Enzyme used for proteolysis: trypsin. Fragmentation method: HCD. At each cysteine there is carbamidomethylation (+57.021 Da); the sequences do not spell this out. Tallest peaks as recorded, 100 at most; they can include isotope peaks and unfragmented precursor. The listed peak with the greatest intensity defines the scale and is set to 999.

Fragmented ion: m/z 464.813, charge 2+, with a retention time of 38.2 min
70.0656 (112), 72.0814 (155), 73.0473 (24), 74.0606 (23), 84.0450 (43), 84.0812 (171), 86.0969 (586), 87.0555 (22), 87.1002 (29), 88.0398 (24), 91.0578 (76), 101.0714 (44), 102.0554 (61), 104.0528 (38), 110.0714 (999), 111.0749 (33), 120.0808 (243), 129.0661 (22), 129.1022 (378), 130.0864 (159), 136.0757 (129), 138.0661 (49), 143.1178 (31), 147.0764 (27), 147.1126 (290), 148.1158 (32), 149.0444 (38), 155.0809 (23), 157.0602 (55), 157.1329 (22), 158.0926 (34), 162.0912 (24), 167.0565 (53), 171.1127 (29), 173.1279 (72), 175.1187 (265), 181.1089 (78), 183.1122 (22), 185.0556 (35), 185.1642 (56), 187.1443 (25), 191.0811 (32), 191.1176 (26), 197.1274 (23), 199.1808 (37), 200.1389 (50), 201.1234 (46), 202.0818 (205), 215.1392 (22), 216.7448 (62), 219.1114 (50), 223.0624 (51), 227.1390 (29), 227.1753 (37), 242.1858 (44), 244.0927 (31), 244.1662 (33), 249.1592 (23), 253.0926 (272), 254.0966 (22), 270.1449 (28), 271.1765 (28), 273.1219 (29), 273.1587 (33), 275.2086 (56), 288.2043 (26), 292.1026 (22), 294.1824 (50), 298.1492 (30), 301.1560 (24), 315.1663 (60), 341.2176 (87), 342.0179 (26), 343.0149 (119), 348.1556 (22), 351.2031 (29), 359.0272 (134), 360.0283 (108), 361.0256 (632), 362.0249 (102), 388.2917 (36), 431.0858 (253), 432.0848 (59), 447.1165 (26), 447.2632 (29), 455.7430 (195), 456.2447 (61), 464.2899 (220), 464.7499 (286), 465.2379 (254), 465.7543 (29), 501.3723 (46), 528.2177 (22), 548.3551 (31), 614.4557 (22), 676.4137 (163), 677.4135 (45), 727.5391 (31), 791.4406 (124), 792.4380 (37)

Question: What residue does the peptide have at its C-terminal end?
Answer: Lysine, K.

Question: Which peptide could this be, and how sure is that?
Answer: SNLLLLKK
P(correct): 99%
Other contenders: none

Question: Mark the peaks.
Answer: 84.0812 imm(K-17), 86.0969 imm(L/I), 87.0555 imm(N), 87.1002 imm(L/I) M+1, 129.1022 y1-18, 130.0864 y1-17, 147.1126 y1, 148.1158 y1 M+1, 185.0556 b2-17, 202.0818 b2, 275.2086 y2, 315.1663 b3, 388.2917 y3, 501.3723 y4, 614.4557 y5, 727.5391 y6
Likely co-fragmented peptide: HDGAFLIR, 2+, precursor 464.75. Ions: 175.1187 y1, 253.0926 b2, 288.2043 y2, 528.2177 b5, 548.3551 y4, 676.4137 y6, 791.4406 y7